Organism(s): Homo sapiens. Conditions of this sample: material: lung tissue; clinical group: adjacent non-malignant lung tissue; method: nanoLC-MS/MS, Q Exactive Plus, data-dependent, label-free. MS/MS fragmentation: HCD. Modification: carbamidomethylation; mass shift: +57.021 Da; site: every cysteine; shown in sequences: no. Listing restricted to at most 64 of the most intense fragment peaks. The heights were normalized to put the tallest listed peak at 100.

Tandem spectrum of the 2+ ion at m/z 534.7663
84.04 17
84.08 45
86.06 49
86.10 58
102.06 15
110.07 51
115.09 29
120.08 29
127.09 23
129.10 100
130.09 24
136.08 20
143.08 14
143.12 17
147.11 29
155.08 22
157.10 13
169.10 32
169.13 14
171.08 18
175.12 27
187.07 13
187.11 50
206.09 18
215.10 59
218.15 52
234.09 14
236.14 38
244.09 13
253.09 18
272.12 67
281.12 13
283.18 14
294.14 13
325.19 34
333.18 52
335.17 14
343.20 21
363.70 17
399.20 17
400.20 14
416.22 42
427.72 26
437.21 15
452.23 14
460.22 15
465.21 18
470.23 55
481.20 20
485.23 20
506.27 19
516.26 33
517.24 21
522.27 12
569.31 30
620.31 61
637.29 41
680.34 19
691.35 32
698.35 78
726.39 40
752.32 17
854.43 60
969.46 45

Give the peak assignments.
147.11: y1
218.15: y2
333.18: y3
470.23: y4
569.31: y5
698.35: y6
854.43: y8
427.72: y8++
969.46: y9
485.23: y9++
215.10: b2
272.12: b3
129.10: y1-H2O
130.09: y1-NH3
452.23: y4-H2O
680.34: y6-H2O
187.11: a2
481.20: int EVHN[Deamidated]
84.04: Imm-E-H2O
84.08: Imm-K-NH3
102.06: Imm-E
110.07: Imm-H

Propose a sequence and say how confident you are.
  VDGVEVHN[Deamidated]AK | 99%